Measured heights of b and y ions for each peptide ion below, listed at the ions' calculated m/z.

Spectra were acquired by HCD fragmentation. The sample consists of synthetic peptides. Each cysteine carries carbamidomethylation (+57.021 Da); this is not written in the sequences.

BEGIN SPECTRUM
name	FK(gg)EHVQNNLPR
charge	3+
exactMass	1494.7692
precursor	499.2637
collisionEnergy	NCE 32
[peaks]
613.342=1000 [y5] 741.400=960 [y6] 272.172=720 [y2] 499.299=570 [y4] 656.315=520 [b4] 674.858=520 [y10²⁺] 553.789=380 [y9²⁺] 840.469=380 [y7] 385.256=260 [y3] 489.267=260 [y8²⁺]
175.119=230 [y1] 755.383=190 [b5] 328.661=170 [b4²⁺] 977.528=140 [y8] 442.225=120 [b6²⁺] 390.214=80 [b2]
END SPECTRUM

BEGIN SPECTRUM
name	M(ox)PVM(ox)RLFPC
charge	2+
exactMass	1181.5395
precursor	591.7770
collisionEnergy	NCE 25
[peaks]
276.101=1000 [y2] 907.453=650 [b7] 518.259=90 [y8²⁺] 839.390=90 [y6] 938.459=80 [y7] 502.756=70 [b8²⁺] 1035.511=70 [y8] 245.095=60 [b2] 344.164=60 [b3] 454.230=50 [b7²⁺]
760.384=50 [b6]
END SPECTRUM

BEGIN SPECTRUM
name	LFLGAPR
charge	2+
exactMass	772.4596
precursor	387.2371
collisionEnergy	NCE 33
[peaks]
513.314=1000 [y5] 400.230=740 [y4] 175.119=300 [y1] 660.383=210 [y6] 261.160=180 [b2] 272.172=120 [y2] 343.209=60 [y3] 257.161=10 [y5²⁺]
END SPECTRUM

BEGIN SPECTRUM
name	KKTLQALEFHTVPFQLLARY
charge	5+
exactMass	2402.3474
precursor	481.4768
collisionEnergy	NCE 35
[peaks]
522.303=1000 [y4] 409.219=830 [y3] 698.901=740 [b12²⁺] 635.388=560 [y5] 433.247=310 [b11³⁺] 466.270=310 [b12³⁺] 182.081=260 [y1] 649.367=210 [b11²⁺] 129.102=190 [b2²⁺] 746.409=130 [y12²⁺]
747.427=120 [b13²⁺] 261.655=90 [y4²⁺] 820.962=90 [b14²⁺] 598.843=80 [b10²⁺] 399.564=70 [b10³⁺] 338.182=60 [y2] 498.621=50 [b13³⁺] 392.258=40 [b7²⁺] 763.446=40 [y6] 257.197=30 [b2]
300.197=30 [b5²⁺] 670.425=30 [b6] 318.197=20 [y5²⁺] 335.716=20 [b6²⁺] 456.779=20 [b8²⁺] 590.330=20 [b15³⁺] 884.991=20 [b15²⁺] 912.551=20 [b8]
END SPECTRUM

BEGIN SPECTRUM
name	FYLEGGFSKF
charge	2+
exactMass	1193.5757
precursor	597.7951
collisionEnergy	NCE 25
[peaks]
884.451=1000 [y8] 311.139=590 [b2] 771.367=430 [y7] 642.325=350 [y6] 424.223=140 [b3] 1047.515=140 [y9] 166.086=90 [y1] 442.729=70 [y8²⁺] 553.266=60 [b4] 294.181=50 [y2]
381.213=50 [y3] 585.303=50 [y5] 524.261=40 [y9²⁺] 1029.504=40 [b9] 515.256=30 [b9²⁺] 901.409=30 [b8] 528.282=20 [y4] 814.377=20 [b7] 610.287=10 [b5] 667.309=10 [b6]
END SPECTRUM

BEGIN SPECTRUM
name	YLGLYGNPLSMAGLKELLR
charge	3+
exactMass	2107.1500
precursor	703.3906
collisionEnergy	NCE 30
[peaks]
831.456=1000 [y15²⁺] 749.924=990 [y14²⁺] 334.176=930 [b3] 721.413=820 [y13²⁺] 916.509=800 [y17²⁺] 277.155=670 [b2] 530.330=230 [y4] 175.119=190 [y1] 447.260=150 [b4] 1441.820=150 [y13]
288.203=130 [y2] 401.287=120 [y3] 973.051=110 [y18²⁺] 887.998=90 [y16²⁺] 610.324=60 [b5] 1498.841=60 [y14] 664.392=50 [y12²⁺] 667.345=50 [b6]
END SPECTRUM

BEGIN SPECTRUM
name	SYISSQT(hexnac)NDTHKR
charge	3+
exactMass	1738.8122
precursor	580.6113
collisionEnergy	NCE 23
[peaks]
745.366=1000 [y11²⁺] 688.824=760 [y10²⁺] 251.103=460 [b2] 364.187=100 [b3] 645.308=70 [y9²⁺] 601.792=20 [y8²⁺]
END SPECTRUM

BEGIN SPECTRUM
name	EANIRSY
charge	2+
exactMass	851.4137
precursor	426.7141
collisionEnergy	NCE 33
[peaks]
425.214=1000 [y3] 652.341=790 [y5] 538.298=560 [y4] 182.081=410 [y1] 723.378=190 [y6] 269.113=180 [y2] 201.087=60 [b2] 671.347=40 [b6] 315.130=20 [b3]
END SPECTRUM

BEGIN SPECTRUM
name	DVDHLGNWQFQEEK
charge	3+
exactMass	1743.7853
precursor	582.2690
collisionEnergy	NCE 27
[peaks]
680.325=1000 [y5] 751.337=500 [b7] 469.212=250 [b8²⁺] 533.257=240 [y4] 808.384=240 [y6] 937.416=140 [b8] 405.198=120 [y3] 215.103=100 [b2] 580.273=100 [b5] 765.852=100 [y12²⁺]
276.155=90 [y2] 340.666=90 [y5²⁺] 497.735=90 [y7²⁺] 637.294=80 [b6] 1065.475=80 [b9] 147.113=70 [y1] 467.188=70 [b4] 799.847=50 [b13²⁺] 606.775=30 [b10²⁺] 404.695=20 [y6²⁺]
735.326=20 [b12²⁺] 994.463=20 [y7] 376.172=10 [b7²⁺]
END SPECTRUM

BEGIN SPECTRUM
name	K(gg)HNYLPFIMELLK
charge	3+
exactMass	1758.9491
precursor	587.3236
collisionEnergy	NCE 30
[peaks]
990.569=1000 [y8] 495.788=590 [y8²⁺] 770.394=540 [b5] 746.448=440 [y6] 657.310=400 [b4] 893.516=350 [y7] 633.364=340 [y5] 385.701=210 [b5²⁺] 329.159=120 [b4²⁺] 434.227=120 [b6²⁺]
147.113=80 [y1] 380.204=80 [b2] 502.324=80 [y4] 1014.516=80 [b7] 494.247=60 [b3] 507.761=60 [b7²⁺] 260.197=50 [y2] 373.281=50 [y3] 564.303=40 [b8²⁺] 373.728=20 [y6²⁺]
552.330=20 [y9²⁺] 694.345=20 [b10²⁺]
END SPECTRUM

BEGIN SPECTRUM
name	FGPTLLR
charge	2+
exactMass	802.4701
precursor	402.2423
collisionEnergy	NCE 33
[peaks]
502.335=1000 [y4] 656.409=950 [y6] 599.388=690 [y5] 300.197=470 [y5²⁺] 401.287=440 [y3] 175.119=410 [y1] 205.097=160 [b2] 288.203=160 [y2]
END SPECTRUM